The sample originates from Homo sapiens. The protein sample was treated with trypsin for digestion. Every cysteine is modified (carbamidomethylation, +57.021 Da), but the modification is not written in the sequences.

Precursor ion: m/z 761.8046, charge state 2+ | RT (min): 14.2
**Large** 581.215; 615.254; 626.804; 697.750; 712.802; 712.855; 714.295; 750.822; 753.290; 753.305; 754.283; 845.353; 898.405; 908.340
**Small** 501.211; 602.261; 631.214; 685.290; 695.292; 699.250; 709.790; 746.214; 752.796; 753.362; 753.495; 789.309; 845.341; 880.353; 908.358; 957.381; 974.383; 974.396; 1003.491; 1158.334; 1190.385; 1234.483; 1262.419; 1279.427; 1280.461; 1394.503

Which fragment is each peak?
y4 = 615.254 | y6 +TE = 845.341 | y7 +E = 974.383 | y9 +EM = 1234.483 | y10 +C = 1394.503 | y10²⁺ = 697.750 | b7 = 908.340 | b9 +Y(ph)Q = 1279.427 | b9-NH3 = 1262.419 | b9-H2O²⁺ = 631.214 | a7 = 880.353 | parent-H3PO4²⁺ = 712.802 | parent-H2O²⁺ = 752.796 | parent-NH3²⁺ = 753.290

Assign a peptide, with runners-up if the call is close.
KCEMETEY(ph)QPK
Estimated probability: 0.99
Close rivals: none in contention

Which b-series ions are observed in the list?
b7 and b9.

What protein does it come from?
PPP2R1A-PPP2R2A-interacting phosphatase regulator 1 (PABIR1, Q96E09), residues 205 to 215.

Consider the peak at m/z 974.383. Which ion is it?
m/z 974.383 represents y7, namely the last 7 residues (ETEYQPK), charge 1+.

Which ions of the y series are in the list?
y4, y6, y7, y9 and y10.